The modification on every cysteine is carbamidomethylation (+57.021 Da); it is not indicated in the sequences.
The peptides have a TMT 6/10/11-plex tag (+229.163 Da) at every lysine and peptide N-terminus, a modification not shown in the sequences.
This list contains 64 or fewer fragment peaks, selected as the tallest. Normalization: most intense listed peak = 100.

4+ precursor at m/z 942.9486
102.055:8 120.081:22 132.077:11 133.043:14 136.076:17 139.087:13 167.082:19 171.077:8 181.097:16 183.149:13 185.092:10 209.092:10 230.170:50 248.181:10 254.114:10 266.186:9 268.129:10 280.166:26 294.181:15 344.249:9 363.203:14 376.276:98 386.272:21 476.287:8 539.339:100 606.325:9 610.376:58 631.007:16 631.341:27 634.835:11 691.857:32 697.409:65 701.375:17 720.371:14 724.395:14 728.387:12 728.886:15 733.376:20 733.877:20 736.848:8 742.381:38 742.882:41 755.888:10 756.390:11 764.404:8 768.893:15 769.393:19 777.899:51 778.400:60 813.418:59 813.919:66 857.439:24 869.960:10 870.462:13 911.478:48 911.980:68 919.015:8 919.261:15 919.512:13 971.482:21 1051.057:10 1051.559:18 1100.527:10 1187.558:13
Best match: RPEFFTFGGNTAALT[Phospho]PLS[Phospho]PSTSENCSAYK (prob. 90%) / RPEFFTFGGNTAALT[Phospho]PLSPS[Phospho]TSENCSAYK (prob. 5%)
Same sequence; the site is what is uncertain.
Modified residues: phosphorylation on T15 and phosphorylation on S18; Chemical formula: C155[13C]8H250N38[15N]2O56P2S; Cleavages seen: 17 of 28; Protein match: Trafficking protein particle complex 8 (Trappc8, A0A286YCX6); Neutral mass: 3767.765 Da
Identified fragments (best match):
102.055 → E immonium
120.081 → F immonium
133.043 → C(cam) immonium
136.076 → Y immonium
167.082 → int PS-H2O
185.092 → int PS
230.170 → tag ion
376.276 → y1
386.272 → b1
539.339 → y2
606.325 → b8²⁺
610.376 → y3
634.835 → b9²⁺
691.857 → b10²⁺
697.409 → y4
733.376 → b11-H2O²⁺
733.877 → b11-H2O²⁺+i
736.848 → y11²⁺
742.381 → b11²⁺
742.882 → b11²⁺+i
768.893 → b12-H2O²⁺
769.393 → b12-NH3²⁺
777.899 → b12²⁺
778.400 → b12²⁺+i
813.418 → b13²⁺
813.919 → b13²⁺+i
857.439 → y5
869.960 → b14²⁺
870.462 → b14²⁺+i
911.478 → b15-H3PO4²⁺
911.980 → b15-H3PO4²⁺+i
971.482 → y6
1100.527 → y7
1187.558 → y8

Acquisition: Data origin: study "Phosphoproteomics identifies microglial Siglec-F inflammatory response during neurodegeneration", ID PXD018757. organism=Mus musculus. Experimental condition: method: TMT labelled, phosphopeptide enrichment, LC-MS/MS. Protease used: trypsin. Fragmentation by HCD.